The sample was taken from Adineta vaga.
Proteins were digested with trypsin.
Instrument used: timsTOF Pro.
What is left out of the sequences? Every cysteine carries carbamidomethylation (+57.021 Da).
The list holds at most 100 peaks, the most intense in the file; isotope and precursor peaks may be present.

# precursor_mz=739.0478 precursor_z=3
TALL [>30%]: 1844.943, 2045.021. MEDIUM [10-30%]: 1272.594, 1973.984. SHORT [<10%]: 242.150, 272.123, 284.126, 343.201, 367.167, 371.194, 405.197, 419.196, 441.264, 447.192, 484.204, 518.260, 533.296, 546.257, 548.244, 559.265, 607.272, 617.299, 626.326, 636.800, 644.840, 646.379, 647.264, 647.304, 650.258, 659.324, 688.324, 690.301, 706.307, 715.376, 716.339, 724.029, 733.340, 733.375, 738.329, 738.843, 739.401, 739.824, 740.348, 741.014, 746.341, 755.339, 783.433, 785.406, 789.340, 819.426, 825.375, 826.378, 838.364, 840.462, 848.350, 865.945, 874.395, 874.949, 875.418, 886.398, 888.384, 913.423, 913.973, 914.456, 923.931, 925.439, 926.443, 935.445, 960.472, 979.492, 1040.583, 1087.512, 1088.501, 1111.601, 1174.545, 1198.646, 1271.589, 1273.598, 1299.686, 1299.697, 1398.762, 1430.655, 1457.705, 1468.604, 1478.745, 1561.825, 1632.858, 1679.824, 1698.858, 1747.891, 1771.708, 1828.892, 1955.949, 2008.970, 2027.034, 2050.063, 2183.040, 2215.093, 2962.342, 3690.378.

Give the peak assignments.
242.15 = b3, 284.13 = int. PDA, 343.20 = a4, 371.19 = b4, 405.20 = y3, 533.30 = y4, 546.26 = int. PDAYV, 646.38 = y5, 647.30 = int. PDAYVT, 733.38 = precursor-NH3³⁺, 783.43 = y6, 840.46 = y7, 865.95 = y16-NH3²⁺, 913.97 = y17-H2O²⁺, 914.46 = y17-NH3²⁺, 1040.58 = y9, 1111.60 = y10, 1198.65 = y11, 1299.69 = y12, 1398.76 = y13, 1561.83 = y14, 1632.86 = y15, 1747.89 = y16, 1844.94 = y17, 1955.95 = y18-H2O, 1973.98 = y18, 2027.03 = y19-H2O, 2045.02 = y19

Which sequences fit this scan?
AVAEPDAYVTSASIGHLKEEK, probability 0.99

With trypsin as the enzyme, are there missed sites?
1 in total, after K18.

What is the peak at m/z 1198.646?
It is y11 at m/z 1198.646: the last 11 residues (SASIGHLKEEK), charge 1+.